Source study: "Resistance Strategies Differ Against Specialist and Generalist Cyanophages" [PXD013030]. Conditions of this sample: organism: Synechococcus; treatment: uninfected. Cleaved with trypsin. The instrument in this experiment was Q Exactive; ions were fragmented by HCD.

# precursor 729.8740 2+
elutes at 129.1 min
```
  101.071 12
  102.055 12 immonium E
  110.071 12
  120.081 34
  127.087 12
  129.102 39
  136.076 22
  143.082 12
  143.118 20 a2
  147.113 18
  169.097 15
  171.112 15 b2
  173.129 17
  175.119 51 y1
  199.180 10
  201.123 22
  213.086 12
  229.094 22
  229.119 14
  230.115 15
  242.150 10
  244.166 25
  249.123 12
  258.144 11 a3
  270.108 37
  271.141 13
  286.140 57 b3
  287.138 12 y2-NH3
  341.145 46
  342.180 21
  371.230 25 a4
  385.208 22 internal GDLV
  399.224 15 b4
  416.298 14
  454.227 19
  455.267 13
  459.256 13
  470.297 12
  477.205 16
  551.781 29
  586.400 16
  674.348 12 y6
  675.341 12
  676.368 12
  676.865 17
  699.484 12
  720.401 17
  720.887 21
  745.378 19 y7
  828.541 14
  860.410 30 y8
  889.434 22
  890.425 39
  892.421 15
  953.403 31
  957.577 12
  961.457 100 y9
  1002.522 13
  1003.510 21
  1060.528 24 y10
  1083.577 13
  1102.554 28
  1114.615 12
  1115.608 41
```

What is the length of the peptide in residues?
14 amino acid residues.

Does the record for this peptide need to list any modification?
Yes. To be listed: deamidation on N7.

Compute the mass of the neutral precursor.
Multiplying (m/z − 1.00728) by 2 gives a neutral mass of 1457.733 Da.

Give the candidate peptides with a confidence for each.
IGDLVTN[+0.9840]ADLAAER
Probability: 99%

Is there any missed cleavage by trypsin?
No.

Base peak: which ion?
m/z 961.457 is labelled y9, which refers to the last 9 residues (TNADLAAER), charge 1+.